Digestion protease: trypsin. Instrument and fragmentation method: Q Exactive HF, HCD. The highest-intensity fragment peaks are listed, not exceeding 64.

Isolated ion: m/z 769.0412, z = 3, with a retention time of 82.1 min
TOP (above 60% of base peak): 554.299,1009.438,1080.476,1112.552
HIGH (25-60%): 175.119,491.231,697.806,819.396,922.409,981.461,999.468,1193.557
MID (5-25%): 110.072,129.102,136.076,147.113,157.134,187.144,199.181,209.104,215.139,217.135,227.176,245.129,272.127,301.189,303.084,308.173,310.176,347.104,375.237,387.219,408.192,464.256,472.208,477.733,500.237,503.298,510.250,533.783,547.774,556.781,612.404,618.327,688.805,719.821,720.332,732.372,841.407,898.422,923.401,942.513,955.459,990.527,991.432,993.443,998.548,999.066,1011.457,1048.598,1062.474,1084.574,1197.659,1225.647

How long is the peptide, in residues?
21 residues long.

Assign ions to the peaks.
175.119 = y1, 375.237 = y3, 503.298 = y4, 618.327 = y5, 732.372 = y6, 819.396 = y7, 922.409 = y8, 1009.438 = y9, 1080.476 = y10, 1193.557 = y11, 387.219 = b3, 841.407 = b7, 898.422 = b8, 999.468 = b9, 500.237 = b9++, 1112.552 = b10, 556.781 = b10++, 1225.647 = b11, 991.432 = y9-H2O, 1062.474 = y10-H2O, 981.461 = b9-H2O, 491.231 = b9-H2O++, 547.774 = b10-H2O++, 187.144 = TL-CO internal, 199.181 = LI-CO internal, 215.139 = TL internal, 227.176 = LI internal

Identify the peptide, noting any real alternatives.
MVRPNQDGTLIASCSNDQTVR, 99%

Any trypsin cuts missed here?
There are none.

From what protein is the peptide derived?
Platelet-activating factor acetylhydrolase IB subunit beta (PAFAH1B1, P43034), residues 239 to 259.

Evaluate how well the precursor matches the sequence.
A theoretical m/z of 769.0390 puts the error at +2.9 ppm.

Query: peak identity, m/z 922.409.
Identity of m/z 922.409: y8 - the last 8 residues (CSNDQTVR), charge 1+.